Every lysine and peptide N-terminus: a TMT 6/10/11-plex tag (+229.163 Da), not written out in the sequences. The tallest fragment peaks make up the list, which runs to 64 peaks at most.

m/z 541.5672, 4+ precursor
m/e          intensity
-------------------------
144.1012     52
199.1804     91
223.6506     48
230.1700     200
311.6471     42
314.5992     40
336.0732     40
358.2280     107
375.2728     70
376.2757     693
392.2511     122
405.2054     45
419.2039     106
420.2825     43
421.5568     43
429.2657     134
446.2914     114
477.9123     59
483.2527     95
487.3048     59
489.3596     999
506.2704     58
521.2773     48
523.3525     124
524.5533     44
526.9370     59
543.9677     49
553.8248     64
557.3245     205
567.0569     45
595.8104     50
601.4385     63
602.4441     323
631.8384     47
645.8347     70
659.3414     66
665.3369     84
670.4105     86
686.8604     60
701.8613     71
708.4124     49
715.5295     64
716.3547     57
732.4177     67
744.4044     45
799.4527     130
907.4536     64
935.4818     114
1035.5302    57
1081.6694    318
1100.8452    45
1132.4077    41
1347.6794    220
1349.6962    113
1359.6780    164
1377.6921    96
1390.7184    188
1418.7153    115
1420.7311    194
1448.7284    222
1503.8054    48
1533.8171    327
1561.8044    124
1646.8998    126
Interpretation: QAQIEVVPSASALIIK + a calcium ion in place of two protons (+37.947 Da) (site open) - 90%
Observed mass: 2162.240 Da
What each peak is:
- 230.1700: tag ion
- 358.2280: b(1)
- 376.2757: y(1)
- 429.2657: b(2)
- 489.3596: y(2)
- 557.3245: b(3)
- 602.4441: y(3)
- 670.4105: b(4)
- 715.5295: y(4)
- 1035.5302: b(7)
- 1349.6962: a(11)
- 1359.6780: b(11)-H2O
- 1377.6921: b(11)
- 1420.7311: a(12)
- 1448.7284: b(12)
- 1533.8171: a(13)
- 1561.8044: b(13)

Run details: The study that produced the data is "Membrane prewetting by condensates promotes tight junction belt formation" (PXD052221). The sample originates from Canis lupus familiaris. The peptides result from digestion with trypsin. Spectra from Orbitrap Fusion Lumos.